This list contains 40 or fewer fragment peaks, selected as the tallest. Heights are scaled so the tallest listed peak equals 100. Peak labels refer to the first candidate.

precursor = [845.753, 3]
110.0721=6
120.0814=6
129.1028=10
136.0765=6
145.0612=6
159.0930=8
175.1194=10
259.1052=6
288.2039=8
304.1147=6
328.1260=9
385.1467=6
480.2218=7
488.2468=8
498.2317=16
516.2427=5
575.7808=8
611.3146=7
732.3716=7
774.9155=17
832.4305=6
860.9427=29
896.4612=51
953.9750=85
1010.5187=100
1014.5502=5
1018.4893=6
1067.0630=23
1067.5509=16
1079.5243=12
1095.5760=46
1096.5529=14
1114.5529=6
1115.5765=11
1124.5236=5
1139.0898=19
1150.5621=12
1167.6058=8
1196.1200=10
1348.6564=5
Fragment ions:
| m/z | ion |
|---|---|
| 1010.5187 | y_18^2 |
| 953.9750 | y_17^2 |
| 896.4612 | y_16^2 |
| 1095.5760 | y_20^2 |
| 860.9427 | y_15^2 |
| 1067.0630 | y_19^2 |
| 1139.0898 | y_21^2 |
| 774.9155 | y_13^2 |
| 498.2317 | b_7-H2O |
| 1079.5243 | y_9 |
| 175.1194 | y_1 |
| 1196.1200 | y_23^2 |
| 328.1260 | b_5-H2O |
| 488.2468 | a_7 |
| 288.2039 | y_2 |
| 1167.6058 | y_22^2 |
| 611.3146 | b_8-H2O |
| 832.4305 | y_14^2 |
| 385.1467 | b_6-H2O |
| 120.0814 | imm(F) |
| 145.0612 | b_2 |
| 259.1052 | b_4 |
| 516.2427 | b_7 |
| 1124.5236 | b_23^2 |
Interpretation: GSGGSGLLDAGDTLRVPFAESMELR, probability 0.90
Modifications: none; Chemical formula: C107H175N31O38S; Share of listed intensity explained: 79%; Bond coverage: 14 of 24; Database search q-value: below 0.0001; Taxon: Nitratidesulfovibrio vulgaris; Precursor neutral mass: 2534.237 Da; Residues the ladder does not order: G1-S2, T13-V16, P17-E23

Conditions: The study's record names Nitratidesulfovibrio vulgaris str. Hildenborough and Methanococcus maripaludis S2. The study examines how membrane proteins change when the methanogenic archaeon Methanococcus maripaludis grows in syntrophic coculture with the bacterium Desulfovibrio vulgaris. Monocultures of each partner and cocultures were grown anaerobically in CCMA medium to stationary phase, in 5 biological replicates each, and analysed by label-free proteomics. Recorded for this sample: material: whole cells; medium: CCMA medium, anaerobic, 37 °C; time: stationary phase. Proteins were cut into peptides with trypsin. MS instrument: Orbitrap Exploris 480 | fragmentation: HCD.